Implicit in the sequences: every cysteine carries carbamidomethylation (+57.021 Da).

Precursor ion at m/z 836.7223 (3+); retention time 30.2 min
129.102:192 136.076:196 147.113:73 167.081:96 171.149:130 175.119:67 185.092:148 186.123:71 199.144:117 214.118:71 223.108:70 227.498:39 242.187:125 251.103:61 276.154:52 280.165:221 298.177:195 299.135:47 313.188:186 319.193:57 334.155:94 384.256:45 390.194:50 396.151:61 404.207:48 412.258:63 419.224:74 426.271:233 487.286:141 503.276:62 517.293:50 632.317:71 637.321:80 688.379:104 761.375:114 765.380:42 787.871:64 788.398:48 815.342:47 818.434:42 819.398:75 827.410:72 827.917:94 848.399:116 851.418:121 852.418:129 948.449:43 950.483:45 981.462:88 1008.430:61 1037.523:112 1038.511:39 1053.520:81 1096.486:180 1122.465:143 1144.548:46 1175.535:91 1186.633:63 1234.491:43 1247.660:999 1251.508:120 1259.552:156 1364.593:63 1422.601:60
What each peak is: y_1 +K (147.113), y_2 +E (276.154), y_3 +Q (404.207), y_4 +L (517.293), y_5 +D (632.317), y_6 +E (761.375), y_7 +S (848.399), y_8 +C (1008.430), y_9 +N (1122.465), y_10 +E (1251.508), y_11 +L (1364.593), b_2 +VV (199.144), b_3 +N (313.188), b_4 +V (412.258), b_12 (1144.548), y_1-H2O (129.102), y_10-NH3 (1234.491), a_2 (171.149), a_4 (384.256)
ID: VVNVSSSQGSQALENCSEDLQEK
Match probability: 0.99
Mods: only the fixed ones; Calculated monoisotopic mass: 2507.1446 Da; Precursor error: +0.2 ppm; Share of listed intensity explained: 26%; Bonds covered: 14 of 22; Source protein: Carbonyl reductase (NADPH) (CBR3, Q0VC97); Species: Bos taurus

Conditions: Species sampled: Bos taurus. Sample conditions: strain: Holstein; material: rumen epithelium. Digested with trypsin. Instrument: Q Exactive HF, HCD.